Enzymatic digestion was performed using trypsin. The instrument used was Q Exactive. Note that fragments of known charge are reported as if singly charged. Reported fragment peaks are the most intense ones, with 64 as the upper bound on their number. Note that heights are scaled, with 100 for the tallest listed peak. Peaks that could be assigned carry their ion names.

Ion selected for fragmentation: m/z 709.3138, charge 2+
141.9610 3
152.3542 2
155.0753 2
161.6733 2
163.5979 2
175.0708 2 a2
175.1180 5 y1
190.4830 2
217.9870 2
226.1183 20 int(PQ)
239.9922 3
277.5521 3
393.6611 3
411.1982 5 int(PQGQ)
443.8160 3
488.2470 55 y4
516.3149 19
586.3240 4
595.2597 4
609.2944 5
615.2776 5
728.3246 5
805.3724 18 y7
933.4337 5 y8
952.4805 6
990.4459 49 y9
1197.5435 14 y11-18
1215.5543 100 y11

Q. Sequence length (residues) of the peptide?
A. 13 amino acid residues.

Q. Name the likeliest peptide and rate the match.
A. DSPQGQTTDPSER [99%]